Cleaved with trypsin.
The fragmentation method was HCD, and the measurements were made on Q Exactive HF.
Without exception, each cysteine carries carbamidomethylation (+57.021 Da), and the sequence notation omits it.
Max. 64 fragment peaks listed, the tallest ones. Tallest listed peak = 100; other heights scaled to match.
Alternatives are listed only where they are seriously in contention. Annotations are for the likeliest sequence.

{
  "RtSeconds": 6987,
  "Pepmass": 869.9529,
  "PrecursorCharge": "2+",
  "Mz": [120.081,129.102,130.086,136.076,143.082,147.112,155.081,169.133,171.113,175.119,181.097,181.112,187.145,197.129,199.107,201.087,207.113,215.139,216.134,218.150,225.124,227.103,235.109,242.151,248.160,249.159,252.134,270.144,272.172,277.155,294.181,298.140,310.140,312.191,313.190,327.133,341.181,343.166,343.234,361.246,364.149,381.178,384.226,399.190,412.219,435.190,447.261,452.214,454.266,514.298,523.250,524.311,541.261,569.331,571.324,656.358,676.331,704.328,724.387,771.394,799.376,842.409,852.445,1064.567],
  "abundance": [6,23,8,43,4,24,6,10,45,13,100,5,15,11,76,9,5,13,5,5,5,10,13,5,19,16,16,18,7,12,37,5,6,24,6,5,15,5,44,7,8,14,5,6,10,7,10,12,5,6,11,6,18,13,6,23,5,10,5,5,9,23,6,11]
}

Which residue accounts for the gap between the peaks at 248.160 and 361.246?
The gap is 113.086, which matches leucine or isoleucine (L/I), residue mass 113.084.

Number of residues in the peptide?
A total of 16 residues.

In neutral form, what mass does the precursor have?
1737.891 Da, calculated as (m/z − 1.00728) × 2.

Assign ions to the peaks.
147.112: y1 +K, 248.160: y2 +T, 361.246: y3 +I, 524.311: y4 +Y, 724.387: y6 +AE, 1064.567: y10, 199.107: b2 +PT, 312.191: b3 +I, 129.102: y1-H2O, 130.086: y1-NH3, 343.234: y3-H2O, 181.097: b2-H2O, 294.181: b3-H2O, 171.113: a2, 143.082: internal AA, 187.145: internal TI-CO, 197.129: internal TI-H2O, 201.087: internal AE, 207.113: internal YA-CO, 215.139: internal TI, 227.103: internal EP, 235.109: internal YA, 249.159: internal IY-CO, 252.134: internal PTA-H2O, 270.144: internal PTA, 277.155: internal IY, 298.140: internal AEP, 341.181: internal PTAA, 364.149: internal YAE, 399.190: internal AEPT, 412.219: internal PTAAA, 435.190: internal AAEY, 541.261: internal PTAAAE, 136.076: immonium Y

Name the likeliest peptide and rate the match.
PTIYAEPTAAAEYITK (near certain)